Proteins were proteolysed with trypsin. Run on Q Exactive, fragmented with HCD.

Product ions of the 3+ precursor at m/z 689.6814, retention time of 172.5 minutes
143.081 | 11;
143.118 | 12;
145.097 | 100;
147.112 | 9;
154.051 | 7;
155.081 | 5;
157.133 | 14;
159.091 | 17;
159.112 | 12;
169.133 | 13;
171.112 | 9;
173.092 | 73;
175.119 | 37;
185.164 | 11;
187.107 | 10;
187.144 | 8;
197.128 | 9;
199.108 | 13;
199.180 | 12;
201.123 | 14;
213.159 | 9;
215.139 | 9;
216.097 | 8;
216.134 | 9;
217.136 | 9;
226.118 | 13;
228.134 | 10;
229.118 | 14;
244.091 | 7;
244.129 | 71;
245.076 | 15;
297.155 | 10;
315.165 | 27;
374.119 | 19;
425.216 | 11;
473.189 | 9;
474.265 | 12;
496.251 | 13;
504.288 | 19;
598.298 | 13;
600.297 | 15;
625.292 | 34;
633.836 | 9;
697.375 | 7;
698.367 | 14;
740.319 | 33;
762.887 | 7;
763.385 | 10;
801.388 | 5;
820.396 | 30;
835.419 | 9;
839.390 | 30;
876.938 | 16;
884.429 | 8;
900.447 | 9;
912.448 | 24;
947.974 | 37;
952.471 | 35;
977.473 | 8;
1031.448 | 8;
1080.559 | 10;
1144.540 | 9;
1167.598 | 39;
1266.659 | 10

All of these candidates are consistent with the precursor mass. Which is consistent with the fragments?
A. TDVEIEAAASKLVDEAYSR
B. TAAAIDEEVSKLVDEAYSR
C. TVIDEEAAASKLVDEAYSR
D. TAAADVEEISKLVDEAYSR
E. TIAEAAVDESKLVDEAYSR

TAAAIDEEVSKLVDEAYSR, candidate B. Matched b and y ions per candidate: 10 for A, 20 for B, 11 for C, 16 for D and 11 for E.

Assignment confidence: 99%
Annotated peaks: 143.081: int AA, 145.097: a2, 155.081: b2-H2O, 159.112: int VS-CO, 173.092: b2, 175.119: y1, 185.164: int LV-CO, 187.107: int VS, 201.123: int ID-CO, 213.159: int LV, 216.134: a3, 226.118: b3-H2O, 229.118: int ID, 244.129: b3, 245.076: int DE, 297.155: b4-H2O, 315.165: b4, 374.119: int DEE, 425.216: y3, 473.189: int DEEV, 496.251: y4, 625.292: y5, 633.836: y11^2, 698.367: y12^2, 740.319: y6, 762.887: y13^2, 763.385: y13^2 iso1, 820.396: y14^2, 839.390: y7, 876.938: y15^2, 912.448: y16^2, 947.974: y17^2, 952.471: y8, 1080.559: y9, 1167.598: y10, 1266.659: y11